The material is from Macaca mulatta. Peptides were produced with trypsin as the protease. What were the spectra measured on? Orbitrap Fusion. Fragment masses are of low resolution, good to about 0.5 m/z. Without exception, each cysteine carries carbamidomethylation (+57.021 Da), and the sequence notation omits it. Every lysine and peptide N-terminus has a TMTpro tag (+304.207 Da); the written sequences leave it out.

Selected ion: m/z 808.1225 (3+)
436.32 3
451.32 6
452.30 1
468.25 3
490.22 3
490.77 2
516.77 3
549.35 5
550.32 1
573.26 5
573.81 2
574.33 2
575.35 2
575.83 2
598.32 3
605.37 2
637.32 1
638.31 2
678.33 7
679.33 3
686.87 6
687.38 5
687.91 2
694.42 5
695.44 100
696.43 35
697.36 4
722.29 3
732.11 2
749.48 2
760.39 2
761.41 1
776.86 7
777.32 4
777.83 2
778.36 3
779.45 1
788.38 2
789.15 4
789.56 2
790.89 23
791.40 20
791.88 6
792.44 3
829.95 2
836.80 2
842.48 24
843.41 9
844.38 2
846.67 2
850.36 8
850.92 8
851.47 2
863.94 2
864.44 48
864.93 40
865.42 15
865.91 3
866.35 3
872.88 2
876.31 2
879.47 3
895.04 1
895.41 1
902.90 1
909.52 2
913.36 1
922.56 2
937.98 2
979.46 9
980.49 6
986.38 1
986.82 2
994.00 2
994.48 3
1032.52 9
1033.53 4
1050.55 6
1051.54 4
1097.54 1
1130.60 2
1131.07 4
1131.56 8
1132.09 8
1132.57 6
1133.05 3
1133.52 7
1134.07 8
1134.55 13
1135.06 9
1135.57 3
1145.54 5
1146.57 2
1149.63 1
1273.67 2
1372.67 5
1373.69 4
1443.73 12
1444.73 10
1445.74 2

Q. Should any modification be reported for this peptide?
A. None.

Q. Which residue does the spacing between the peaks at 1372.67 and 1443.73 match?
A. The gap amounts to 71.06; the matching residue is alanine (A) at residue mass 71.04.

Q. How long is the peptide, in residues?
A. 15 residues in total.

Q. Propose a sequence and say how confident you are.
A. MLEQPEIQVAHFPFK (0.99)

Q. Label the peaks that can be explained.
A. {"436.32": "b(1)", "451.32": "y(1)", "452.30": "y(1) M+1", "490.22": "y(5)++", "549.35": "b(2)", "550.32": "b(2) M+1", "573.26": "b(7)++", "598.32": "y(2)", "695.44": "y(3)", "696.43": "y(3) M+1", "790.89": "b(11)++", "842.48": "y(4)", "843.41": "y(4) M+1", "864.44": "b(12)++", "979.46": "y(5)", "980.49": "y(5) M+1", "994.00": "y(14)++", "1032.52": "b(6)", "1050.55": "y(6)", "1051.54": "y(6) M+1", "1145.54": "b(7)", "1146.57": "b(7) M+1", "1149.63": "y(7)", "1273.67": "b(8)", "1372.67": "b(9)", "1373.69": "b(9) M+1", "1443.73": "b(10)", "1444.73": "b(10) M+1"}

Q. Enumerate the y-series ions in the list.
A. y1, y2, y3, y4, y5, y6, y7 and y14.

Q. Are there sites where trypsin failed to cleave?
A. None were missed.